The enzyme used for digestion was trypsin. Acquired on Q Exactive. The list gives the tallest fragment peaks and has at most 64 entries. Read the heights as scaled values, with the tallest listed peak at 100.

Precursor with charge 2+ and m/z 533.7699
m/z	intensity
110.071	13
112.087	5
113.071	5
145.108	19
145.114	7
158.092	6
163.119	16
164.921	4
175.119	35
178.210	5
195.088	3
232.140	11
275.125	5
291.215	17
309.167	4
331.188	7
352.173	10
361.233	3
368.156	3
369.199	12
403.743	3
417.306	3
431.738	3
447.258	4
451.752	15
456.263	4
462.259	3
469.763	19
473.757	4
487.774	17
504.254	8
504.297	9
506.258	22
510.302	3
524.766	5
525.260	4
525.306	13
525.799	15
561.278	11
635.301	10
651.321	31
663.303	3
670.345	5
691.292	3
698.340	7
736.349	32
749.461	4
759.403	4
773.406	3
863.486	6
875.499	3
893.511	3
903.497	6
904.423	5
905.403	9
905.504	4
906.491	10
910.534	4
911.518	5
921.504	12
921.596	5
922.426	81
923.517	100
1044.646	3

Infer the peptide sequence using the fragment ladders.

The precursor's neutral mass is 1065.525 Da, given m/z 533.7699 and charge 2+.

Here is the y series, read from the C-terminus and starting from water plus a proton (19.018):
y1 175.119: +156.101 = R
y2 232.140: +57.021 = G
y3 369.199: +137.059 = H
y4 506.258: +137.059 = H
y5 635.301: +129.043 = E
y6 736.349: +101.048 = T
What remains between the final y ion and the whole peptide (MH+)? 330.18 = W with the terminal +144.10

The b series goes from the N-terminus, and its starting value is a proton (1.007):
b1 331.188: +330.181 = W with the terminal +144.10
b3 561.278: +230.090 = maybe E + T, or M + V; order not shown
b4 698.340: +137.062 = H
Between the last b ion and the whole peptide (MH+ - H2O): 350.18 = an unresolved gap

The matched peptide reads (itraq4)-WTEHHGR and has a calculated mass of 1065.523 Da.

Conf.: 0.99
Ion assignments:
  175.119 y1
  232.140 y2
  369.199 y3
  506.258 y4
  635.301 y5
  736.349 y6
  331.188 b1
  561.278 b3
  698.340 b4
  158.092 y1-NH3
  352.173 y3-NH3
  670.345 a4
  524.766 precursor-H2O++
  525.260 precursor-NH3++
  368.156 int TEH
  110.071 Imm-H
  112.087 Imm-R-NH3
  145.108 intact tag